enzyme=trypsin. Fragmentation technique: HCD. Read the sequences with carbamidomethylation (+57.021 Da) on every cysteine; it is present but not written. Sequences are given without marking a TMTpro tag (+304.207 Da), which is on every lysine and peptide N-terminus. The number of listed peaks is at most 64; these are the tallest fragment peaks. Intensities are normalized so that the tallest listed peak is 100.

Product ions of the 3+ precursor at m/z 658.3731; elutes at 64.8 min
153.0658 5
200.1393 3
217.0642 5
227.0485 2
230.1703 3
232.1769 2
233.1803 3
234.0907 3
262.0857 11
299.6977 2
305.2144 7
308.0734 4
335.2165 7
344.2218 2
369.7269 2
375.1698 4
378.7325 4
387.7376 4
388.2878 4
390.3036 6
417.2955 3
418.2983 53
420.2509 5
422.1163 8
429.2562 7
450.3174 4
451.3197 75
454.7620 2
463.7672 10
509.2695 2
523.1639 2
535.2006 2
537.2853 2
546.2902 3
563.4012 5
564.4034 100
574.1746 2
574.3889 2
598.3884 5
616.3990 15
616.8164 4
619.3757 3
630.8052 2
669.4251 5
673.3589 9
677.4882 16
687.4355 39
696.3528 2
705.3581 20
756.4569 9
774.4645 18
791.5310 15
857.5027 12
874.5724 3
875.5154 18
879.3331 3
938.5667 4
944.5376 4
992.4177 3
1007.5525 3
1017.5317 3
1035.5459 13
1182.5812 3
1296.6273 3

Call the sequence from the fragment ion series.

Charge 3+ and m/z 658.3731 put the neutral mass of the precursor at 1972.097 Da.

y series, C-terminal end first, starting from the mass of water plus a proton (19.018):
y1 451.3197: +432.3019 = K(+304.21)
y2 564.4034: +113.0837 = L/I
y3 677.4882: +113.0848 = L/I
y4 791.5310: +114.0428 = N
y5 938.5667: +147.0357 = M(+15.99)
Intact peptide (MH+) less the final y ion: 1034.54 = an unread stretch

b ions in order from the N-terminus, measured from a proton (1.007):
b1 418.2983: +417.2910 = L/I with the terminal +304.21
b3 616.3990: +198.1007 = a gap consistent with P + T
b4 687.4355: +71.0365 = A
b5 774.4645: +87.0290 = S
b6 875.5154: +101.0509 = T
b7 1035.5459: +160.0305 = C(+57.02)
b8 1182.5812: +147.0353 = M(+15.99)
b9 1296.6273: +114.0461 = N
Delta (MH+ - H2O - last b): 658.47 = an unread stretch

Reading, N- to C-terminus: L[gap 198.1007]ASTCM(+15.99)NLLK (unresolved stretches are given as masses). I and L are not distinguished.

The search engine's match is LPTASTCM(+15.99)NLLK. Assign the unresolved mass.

PT accounts for the 198.1007 gap (calc. 198.100).
Calculated mass 1972.098 Da; observed 1972.097 Da.

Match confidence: 99%
Assigned peaks: 234.0907 (int TC-CO) | 262.0857 (int TC) | 305.2144 (whole tag) | 308.0734 (int CM(+15.99)) | 375.1698 (int M(+15.99)NL) | 390.3036 (a1) | 418.2983 (b1) | 422.1163 (int CM(+15.99)N) | 451.3197 (y1) | 523.1639 (int TCM(+15.99)N) | 535.2006 (int CM(+15.99)NL) | 564.4034 (y2) | 598.3884 (b3-H2O) | 616.3990 (b3) | 669.4251 (b4-H2O) | 677.4882 (y3) | 687.4355 (b4) | 756.4569 (b5-H2O) | 774.4645 (b5) | 791.5310 (y4) | 857.5027 (b6-H2O) | 874.5724 (y5-CH4SO) | 875.5154 (b6) | 938.5667 (y5) | 1007.5525 (a7) | 1017.5317 (b7-H2O) | 1035.5459 (b7) | 1182.5812 (b8) | 1296.6273 (b9)